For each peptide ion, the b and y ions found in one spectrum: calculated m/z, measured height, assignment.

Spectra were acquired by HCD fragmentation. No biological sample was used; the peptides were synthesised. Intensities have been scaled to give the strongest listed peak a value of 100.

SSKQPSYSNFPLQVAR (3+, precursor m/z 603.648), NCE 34
175.071	5	b2
175.119	36	y1
246.156	4	y2
303.166	5	b3
342.214	25	y6(2+)
345.224	8	y3
431.225	10	b4
473.283	19	y4
528.278	4	b5
563.762	4	b10(2+)
615.310	6	b6
683.420	100	y6
778.373	6	b7
830.488	10	y7
865.405	6	b8
944.531	5	y8
979.448	8	b9
1031.563	4	y9

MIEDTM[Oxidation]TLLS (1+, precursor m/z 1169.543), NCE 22
580.301	5	y5
590.249	3	b5
681.349	3	y6
737.284	13	b6
838.332	31	b7
925.418	5	y8
951.416	96	b8
1064.500	100	b9

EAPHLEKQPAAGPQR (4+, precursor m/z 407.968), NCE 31
175.119	28	y1
200.619	51	y3(2+)
229.130	16	y4(2+)
303.178	41	y2
348.693	10	y7(2+)
400.230	58	y3
457.252	76	y4
528.289	100	y5
599.326	10	y6
696.379	19	y7
824.437	8	y8

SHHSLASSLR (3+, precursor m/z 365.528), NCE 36
175.119	87	y1
181.582	12	b3(2+)
225.098	100	b2
288.203	17	y2
362.157	45	b3
375.235	32	y3
449.189	31	b4
462.267	75	y4
533.304	54	y5
646.388	4	y6